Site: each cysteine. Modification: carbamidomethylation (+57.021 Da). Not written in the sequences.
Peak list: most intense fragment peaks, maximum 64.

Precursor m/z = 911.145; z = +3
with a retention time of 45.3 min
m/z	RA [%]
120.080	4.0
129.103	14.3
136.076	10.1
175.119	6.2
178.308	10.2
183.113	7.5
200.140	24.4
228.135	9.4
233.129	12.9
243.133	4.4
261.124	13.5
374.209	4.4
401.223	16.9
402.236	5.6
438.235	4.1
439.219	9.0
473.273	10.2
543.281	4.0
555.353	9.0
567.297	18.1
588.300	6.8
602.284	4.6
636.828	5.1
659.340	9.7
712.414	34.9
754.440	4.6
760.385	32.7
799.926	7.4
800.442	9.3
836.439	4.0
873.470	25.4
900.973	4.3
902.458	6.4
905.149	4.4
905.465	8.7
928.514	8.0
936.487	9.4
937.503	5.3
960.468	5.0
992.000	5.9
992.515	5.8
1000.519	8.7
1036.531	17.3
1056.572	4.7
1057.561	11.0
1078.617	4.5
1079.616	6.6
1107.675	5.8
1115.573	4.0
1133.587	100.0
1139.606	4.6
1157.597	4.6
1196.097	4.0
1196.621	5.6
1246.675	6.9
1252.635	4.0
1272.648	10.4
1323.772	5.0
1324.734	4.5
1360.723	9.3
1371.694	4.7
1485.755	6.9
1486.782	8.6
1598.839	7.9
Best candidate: not identified

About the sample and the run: enzyme=trypsin. MS2 spectra: HCD, acquired on Orbitrap Fusion Lumos.